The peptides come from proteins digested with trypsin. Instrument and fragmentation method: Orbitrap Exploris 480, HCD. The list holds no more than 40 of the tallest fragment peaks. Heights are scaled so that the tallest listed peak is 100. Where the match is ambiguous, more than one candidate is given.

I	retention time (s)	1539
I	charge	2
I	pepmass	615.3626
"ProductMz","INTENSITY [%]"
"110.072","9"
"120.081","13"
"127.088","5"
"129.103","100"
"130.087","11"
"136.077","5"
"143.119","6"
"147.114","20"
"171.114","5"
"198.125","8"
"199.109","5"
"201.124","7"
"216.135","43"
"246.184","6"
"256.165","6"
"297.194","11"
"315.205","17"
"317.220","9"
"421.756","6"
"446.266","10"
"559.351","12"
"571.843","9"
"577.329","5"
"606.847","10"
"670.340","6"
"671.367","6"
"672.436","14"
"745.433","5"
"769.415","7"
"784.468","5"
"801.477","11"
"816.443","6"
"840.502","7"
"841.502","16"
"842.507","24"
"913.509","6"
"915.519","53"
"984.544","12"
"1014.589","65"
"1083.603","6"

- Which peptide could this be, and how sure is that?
  #1 SKVNEILEAVK (prob. 99%)

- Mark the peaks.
  y1-18 (129.103); y1-17 (130.087); int(AV-28) (143.119); y1 (147.114); int(AV) (171.114); b2-18 (198.125); b2-17 (199.109); b2 (216.135); y2 (246.184); b3-18 (297.194); b3 (315.205); y3 (317.220); y4 (446.266); y5 (559.351); y10^2 (571.843); prec-17^2 (606.847); b6 (671.367); y6 (672.436); b7 (784.468); y7 (801.477); b8 (913.509); y8 (915.519); b9 (984.544); y9 (1014.589); b10 (1083.603)

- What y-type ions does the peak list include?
  y1, y2, y3, y4, y5, y6, y7, y8, y9 and y10.

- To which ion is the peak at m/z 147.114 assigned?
  What appears at m/z 147.114 is y1, namely the last residue (K), charge 1+.

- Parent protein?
  Large ribosomal subunit protein bL12 (rplL, A0A1M4YWK0, Desulfofundulus australicus), residues 2 to 12 (shared; other genes: 1).

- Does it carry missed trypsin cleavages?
  Number missed: 1, directly after K2.